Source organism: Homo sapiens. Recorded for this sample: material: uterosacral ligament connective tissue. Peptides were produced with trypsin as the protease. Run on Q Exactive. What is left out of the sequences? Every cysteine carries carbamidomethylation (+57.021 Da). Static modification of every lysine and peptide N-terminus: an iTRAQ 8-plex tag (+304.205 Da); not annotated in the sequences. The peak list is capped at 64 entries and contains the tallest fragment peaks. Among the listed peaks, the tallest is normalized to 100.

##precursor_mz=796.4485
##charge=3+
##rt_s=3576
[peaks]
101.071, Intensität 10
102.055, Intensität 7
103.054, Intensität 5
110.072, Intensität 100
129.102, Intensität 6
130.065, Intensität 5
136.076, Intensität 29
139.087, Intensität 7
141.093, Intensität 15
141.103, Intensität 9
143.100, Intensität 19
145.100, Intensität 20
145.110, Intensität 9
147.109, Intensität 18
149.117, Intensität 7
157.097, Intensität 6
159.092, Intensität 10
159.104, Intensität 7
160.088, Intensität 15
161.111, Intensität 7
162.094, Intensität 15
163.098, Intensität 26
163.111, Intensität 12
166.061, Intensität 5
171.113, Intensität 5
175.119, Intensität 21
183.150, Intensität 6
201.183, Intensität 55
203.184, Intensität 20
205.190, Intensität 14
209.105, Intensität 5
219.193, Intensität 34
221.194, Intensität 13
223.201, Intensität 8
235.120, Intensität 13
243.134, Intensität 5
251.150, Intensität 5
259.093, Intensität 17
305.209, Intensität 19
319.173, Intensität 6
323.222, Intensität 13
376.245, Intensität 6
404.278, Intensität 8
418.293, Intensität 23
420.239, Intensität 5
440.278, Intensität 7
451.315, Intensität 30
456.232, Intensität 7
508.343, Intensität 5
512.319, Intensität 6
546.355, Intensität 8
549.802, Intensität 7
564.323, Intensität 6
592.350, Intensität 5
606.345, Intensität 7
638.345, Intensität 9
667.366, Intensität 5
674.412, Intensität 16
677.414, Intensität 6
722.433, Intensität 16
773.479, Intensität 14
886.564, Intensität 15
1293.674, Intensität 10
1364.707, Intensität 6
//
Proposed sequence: LQQVLHAGSGPCLPHLLSR (0.99)
PTMs: only the fixed ones
Theoretical neutral mass: 2386.3210 Da
Error: +1.1 ppm
Matched intensity: 29%
Bonds covered: 9 of 18
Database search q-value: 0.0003
Protein match: Alpha-2-antiplasmin (SERPINF2, P08697)
Residues: 132-150
Residues the ladder does not order: G8-L13, P14-S18
Peak assignments:
immonium Q	101.071
immonium H	110.072
y(1)	175.119
b(1)	418.293
b(6)^2	512.319
b(2)	546.355
b(3)	674.412
y(6)	722.433
b(4)	773.479
b(5)	886.564
y(12)	1293.674
y(13)	1364.707